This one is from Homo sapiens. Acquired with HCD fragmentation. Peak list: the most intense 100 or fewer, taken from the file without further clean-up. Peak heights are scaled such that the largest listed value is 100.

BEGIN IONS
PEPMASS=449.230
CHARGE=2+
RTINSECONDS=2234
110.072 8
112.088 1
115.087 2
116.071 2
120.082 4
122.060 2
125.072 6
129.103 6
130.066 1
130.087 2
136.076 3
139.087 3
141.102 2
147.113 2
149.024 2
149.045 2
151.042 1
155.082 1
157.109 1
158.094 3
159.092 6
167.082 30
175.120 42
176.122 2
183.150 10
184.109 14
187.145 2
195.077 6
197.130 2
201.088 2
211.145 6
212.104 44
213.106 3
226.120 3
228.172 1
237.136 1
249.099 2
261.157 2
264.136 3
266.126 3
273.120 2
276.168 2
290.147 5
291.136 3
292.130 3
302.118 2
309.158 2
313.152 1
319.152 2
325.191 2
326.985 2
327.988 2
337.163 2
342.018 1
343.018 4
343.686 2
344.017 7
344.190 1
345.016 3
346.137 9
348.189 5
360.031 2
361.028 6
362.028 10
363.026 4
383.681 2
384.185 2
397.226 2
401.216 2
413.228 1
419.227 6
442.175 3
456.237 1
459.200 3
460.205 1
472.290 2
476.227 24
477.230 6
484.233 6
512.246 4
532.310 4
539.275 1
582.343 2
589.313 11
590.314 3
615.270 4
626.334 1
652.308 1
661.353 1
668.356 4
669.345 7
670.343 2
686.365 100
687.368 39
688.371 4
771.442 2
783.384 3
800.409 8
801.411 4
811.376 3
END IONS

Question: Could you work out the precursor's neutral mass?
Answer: Mass (neutral) 896.445 Da, computed as (m/z − 1.00728) × 2.

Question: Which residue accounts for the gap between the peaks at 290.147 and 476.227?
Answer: It works out to 186.080, which fits tryptophan (W) (residue mass 186.079).

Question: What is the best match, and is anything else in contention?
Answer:
#1 PNPLWDR, 0.90

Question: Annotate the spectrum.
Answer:
imm(R-NH3) 112.088
y1-H2O 157.109
y1-NH3 158.094
imm(W) 159.092
y1 175.120
y1 M+1 176.122
int(PL-CO) 183.150
a2 184.109
b2-NH3 195.077
int(PL) 211.145
b2 212.104
b2 M+1 213.106
y2-NH3 273.120
y2 290.147
b3-NH3 292.130
b3 309.158
int(NPL) 325.191
y5²⁺ 343.686
y5²⁺ M+1 344.190
int(PLW) 397.226
y3-NH3 459.200
y3-NH3 M+1 460.205
y3 476.227
y3 M+1 477.230
y4 589.313
y4 M+1 590.314
y5-H2O 668.356
y5-NH3 669.345
y5-NH3 M+1 670.343
y5 686.365
y5 M+1 687.368
y5 M+2 688.371
y6-NH3 783.384
y6 800.409
y6 M+1 801.411